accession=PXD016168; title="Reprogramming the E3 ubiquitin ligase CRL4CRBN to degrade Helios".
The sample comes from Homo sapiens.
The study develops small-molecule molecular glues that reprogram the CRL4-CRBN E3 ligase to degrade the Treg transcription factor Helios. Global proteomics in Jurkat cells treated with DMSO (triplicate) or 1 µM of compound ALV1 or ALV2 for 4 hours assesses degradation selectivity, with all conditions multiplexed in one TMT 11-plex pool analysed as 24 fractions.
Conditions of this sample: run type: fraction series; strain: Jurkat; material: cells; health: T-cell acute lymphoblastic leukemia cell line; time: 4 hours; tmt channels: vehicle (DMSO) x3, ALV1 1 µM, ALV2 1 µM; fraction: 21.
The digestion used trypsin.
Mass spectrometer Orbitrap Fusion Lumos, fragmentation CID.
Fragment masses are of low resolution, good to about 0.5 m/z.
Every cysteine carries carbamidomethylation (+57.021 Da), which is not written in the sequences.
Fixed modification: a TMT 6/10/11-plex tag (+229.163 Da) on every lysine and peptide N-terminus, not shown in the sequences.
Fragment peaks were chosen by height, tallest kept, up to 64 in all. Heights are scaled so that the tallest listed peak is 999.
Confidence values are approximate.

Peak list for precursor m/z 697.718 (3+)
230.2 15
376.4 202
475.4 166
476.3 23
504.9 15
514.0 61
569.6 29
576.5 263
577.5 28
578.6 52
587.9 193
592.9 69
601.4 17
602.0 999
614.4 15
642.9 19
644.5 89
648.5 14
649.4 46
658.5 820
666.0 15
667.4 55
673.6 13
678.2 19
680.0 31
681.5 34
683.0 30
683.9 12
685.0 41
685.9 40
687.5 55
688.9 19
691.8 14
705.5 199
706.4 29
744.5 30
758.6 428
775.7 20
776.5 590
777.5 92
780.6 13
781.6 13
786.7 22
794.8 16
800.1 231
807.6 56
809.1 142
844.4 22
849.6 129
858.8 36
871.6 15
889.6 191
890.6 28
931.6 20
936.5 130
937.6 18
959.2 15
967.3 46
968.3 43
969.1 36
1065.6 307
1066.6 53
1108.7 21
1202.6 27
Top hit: LFTSEEEHLAETVK
Estimated confidence: almost certain, 99%
Modifications: only the fixed ones | Chemical formula: C88[13C]8H153N19[15N]2O30 | Calculated mass: 2090.1301 Da | Intensity explained: 84% | Precursor neutral mass: 2090.132 Da
Explained peaks:
ion	m/z
y1 +K	376.4
y2 +V	475.4
y3 +T	576.5
y4 +E	705.5
y5 +A	776.5
y6 +L	889.6
y7++ +H	514.0
y8++ +E	578.6
b5	807.6
b6 +E	936.5
b7 +E	1065.6
b8 +H	1202.6
b8++	602.0
b9++ +L	658.5
b11++ +AE	758.6
b12++ +T	809.1
b13++ +V	858.8
y4-H2O	687.5
b8-H2O++	592.9
b9-H2O++	649.4
b10-H2O++	685.0
b12-H2O++	800.1
b13-H2O++	849.6
y2 isotope	476.3
y3 isotope	577.5
y4 isotope	706.4
y5 isotope	777.5
y6 isotope	890.6
b6 isotope	937.6
b7 isotope	1066.6